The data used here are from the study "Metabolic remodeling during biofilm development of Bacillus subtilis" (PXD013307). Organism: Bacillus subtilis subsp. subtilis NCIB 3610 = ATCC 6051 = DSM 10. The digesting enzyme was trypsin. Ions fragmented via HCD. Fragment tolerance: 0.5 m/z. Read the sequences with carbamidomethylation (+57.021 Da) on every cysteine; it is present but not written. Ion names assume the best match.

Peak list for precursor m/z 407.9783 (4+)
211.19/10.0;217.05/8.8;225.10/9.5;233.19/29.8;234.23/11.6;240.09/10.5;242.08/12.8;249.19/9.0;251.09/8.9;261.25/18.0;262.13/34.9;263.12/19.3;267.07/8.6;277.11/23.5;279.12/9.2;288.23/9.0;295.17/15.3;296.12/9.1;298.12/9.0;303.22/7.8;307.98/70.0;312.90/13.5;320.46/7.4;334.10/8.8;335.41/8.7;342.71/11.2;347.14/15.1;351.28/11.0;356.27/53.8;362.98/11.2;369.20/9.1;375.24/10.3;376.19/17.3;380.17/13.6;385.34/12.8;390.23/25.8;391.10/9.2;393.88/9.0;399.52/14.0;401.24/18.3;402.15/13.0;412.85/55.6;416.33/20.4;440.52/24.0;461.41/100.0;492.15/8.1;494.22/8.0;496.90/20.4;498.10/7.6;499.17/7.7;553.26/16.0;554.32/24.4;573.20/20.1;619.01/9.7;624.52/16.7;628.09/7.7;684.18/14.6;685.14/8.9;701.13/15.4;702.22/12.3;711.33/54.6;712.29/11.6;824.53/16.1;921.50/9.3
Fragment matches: y2 +KR at 303.22, y3 +L at 416.33, y4 +H at 553.26, y5 +A at 624.52, y5²⁺ at 312.90, y6 +S at 711.33, y6²⁺ at 356.27, y7 +L at 824.53, y7²⁺ at 412.85, y8 +P at 921.50, y8²⁺ at 461.41, y8³⁺ at 307.98, y9²⁺ +A at 496.90, y10²⁺ +D at 554.32, y11²⁺ +F at 628.09, b3 +GGF at 262.13, b4 +L at 375.24, y6+i at 712.29
Likeliest peptide: GGFLFDAPLSAHLKR
How sure: 99%
Mods: none; Chemical formula: C76H117N21O19; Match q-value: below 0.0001; Organism: Bacillus subtilis; Observed mass: 1627.884 Da